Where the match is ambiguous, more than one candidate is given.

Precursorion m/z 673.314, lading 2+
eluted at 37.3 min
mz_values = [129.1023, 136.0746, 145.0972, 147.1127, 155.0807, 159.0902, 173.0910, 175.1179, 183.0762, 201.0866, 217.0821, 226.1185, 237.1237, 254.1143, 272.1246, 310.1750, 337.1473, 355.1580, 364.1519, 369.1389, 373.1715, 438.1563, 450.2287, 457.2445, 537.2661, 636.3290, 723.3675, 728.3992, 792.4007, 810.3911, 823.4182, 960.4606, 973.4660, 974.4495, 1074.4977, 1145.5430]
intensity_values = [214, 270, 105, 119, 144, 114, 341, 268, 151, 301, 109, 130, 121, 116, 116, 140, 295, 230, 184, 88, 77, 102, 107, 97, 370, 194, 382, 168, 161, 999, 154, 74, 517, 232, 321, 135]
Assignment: EAATYSSVSSSTR
Probability correct: 0.99
Modifications: none | Formula: C54H88N16O24 | Share of listed intensity explained: 64% | Backbone bonds with an ion: 9 of 12 | Protein: PDZ and LIM domain 5 (Pdlim5, A0A8I6ADM7) | Protein positions: 341-353 | Species: Rattus norvegicus
Ions assigned:
- 810.3911: y8
- 973.4660: y9
- 723.3675: y7
- 537.2661: y5
- 173.0910: a2
- 1074.4977: y10
- 201.0866: b2
- 136.0746: immonium Y
- 175.1179: y1
- 355.1580: b4-H2O
- 636.3290: y6
- 183.0762: b2-H2O
- 1145.5430: y11
- 254.1143: b3-H2O
- 272.1246: b3
- 450.2287: y4
- 373.1715: b4

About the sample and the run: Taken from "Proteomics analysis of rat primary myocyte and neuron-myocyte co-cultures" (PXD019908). Species: Rattus norvegicus. Digestion protease: trypsin. Spectra were acquired on Q Exactive.